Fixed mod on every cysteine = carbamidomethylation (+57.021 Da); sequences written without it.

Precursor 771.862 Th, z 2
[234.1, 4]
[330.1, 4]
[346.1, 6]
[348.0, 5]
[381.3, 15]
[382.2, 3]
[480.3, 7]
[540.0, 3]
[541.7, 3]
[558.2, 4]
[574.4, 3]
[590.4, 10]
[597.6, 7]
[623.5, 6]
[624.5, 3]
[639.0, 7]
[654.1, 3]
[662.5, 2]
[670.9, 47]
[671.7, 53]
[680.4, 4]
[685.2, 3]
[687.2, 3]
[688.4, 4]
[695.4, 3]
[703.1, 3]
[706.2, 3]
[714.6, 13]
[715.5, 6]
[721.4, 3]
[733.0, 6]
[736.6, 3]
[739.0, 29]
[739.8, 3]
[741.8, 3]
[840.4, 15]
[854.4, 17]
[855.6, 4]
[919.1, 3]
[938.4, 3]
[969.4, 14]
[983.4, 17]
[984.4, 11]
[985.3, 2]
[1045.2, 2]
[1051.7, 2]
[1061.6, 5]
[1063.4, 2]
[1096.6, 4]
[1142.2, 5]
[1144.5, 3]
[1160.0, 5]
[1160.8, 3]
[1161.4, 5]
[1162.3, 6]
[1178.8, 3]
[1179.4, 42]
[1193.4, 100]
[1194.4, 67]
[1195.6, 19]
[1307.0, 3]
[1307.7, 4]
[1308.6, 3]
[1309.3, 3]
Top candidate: LSM[Dioxidation]PIECAEVFSK
Estimated probability: 90%
Modifications: dioxidation on M3; Chemical formula: C66H107N15O23S2; Monoisotopic mass: 1541.7106 Da; Intensity explained: 28%; Cleavages seen: 8 of 12; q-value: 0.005; Protein: Ryanodine receptor 2 (Ryr2, E9Q401); Residues: 1304-1316; Order not shown by the fragments: L1-S2, P4-I5, A8-E9, S12-K13
Assigned peaks: 234.1 y2, 381.3 y3, 480.3 y4, 680.4 y6, 840.4 y7, 969.4 y8, 1179.4 y10, 590.4 y10++, 671.7 y11++, 574.4 b5, 1063.4 b9, 346.1 b3-H2O, 685.2 b6-H2O, 1144.5 b10-H2O, 382.2 y3 13C

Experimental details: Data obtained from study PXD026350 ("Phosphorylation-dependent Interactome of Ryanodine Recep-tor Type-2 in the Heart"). The origin of the sample is Mus musculus. The study maps proteins that bind the cardiac ryanodine receptor RyR2 in mouse ventricles and asks how phosphorylation at serine 2814 changes these interactions. Wild-type ventricular lysates were pulled down with anti-RyR2 antibody, IgG isotype control or beads only. Parallel anti-RyR2 pull-downs were done from wild-type, S2814A (non-phosphorylatable) and S2814D (phosphomimetic) knock-in mice. Conditions of this sample: material: heart ventricle lysate. The sample was digested using trypsin. Measured on LTQ Orbitrap Discovery (CID). Expect fragment mass errors of up to 0.5 m/z.